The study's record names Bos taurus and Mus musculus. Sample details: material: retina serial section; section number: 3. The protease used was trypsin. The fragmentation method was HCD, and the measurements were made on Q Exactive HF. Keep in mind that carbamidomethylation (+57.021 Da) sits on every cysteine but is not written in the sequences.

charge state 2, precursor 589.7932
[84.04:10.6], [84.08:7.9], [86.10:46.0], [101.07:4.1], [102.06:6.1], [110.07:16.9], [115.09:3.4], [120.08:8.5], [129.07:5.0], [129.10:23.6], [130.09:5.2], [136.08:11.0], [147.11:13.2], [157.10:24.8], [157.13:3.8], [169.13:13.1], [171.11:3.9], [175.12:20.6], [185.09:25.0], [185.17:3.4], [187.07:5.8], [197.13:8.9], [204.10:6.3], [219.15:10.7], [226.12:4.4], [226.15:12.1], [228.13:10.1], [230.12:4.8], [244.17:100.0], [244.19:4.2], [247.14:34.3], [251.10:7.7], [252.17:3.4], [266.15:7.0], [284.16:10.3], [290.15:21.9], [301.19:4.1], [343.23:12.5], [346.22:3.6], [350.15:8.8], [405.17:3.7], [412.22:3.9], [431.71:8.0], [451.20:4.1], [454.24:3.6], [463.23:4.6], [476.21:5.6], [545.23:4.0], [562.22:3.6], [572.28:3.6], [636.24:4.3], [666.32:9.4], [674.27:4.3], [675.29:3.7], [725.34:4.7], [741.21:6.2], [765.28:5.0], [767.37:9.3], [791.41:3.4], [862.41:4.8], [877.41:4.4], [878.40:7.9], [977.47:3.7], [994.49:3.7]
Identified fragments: 204.10 is y2, 454.24 is y4, 666.32 is y6, 767.37 is y7, 994.49 is y9, 185.09 is b2, 284.16 is b3, 412.22 is b4, 725.34 is b7, 862.41 is b8, 431.71 is b8++, 187.07 is y2-NH3, 877.41 is y8-H2O, 878.40 is y8-NH3, 977.47 is y9-NH3, 266.15 is b3-H2O, 157.10 is a2, 350.15 is int(PDH), 451.20 is int(TPDH), 463.23 is int(PDHI), 84.04 is immonium Q-NH3, 86.10 is immonium L/I, 101.07 is immonium Q, 110.07 is immonium H
Candidate peptides:
#1 SPVQTPDHINA | 0.99
Mods: none
Molecular formula: C50H79N15O18
Monoisotopic mass: 1177.5728 Da
Intensity explained: 36%
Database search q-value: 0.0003
Protein: Centrosomal protein of 135 kDa (Cep135, Q6P5D4)
Precursor neutral mass: 1177.572 Da
Order not fixed by the main ion series: S1-P2, P6-D7, N10-A11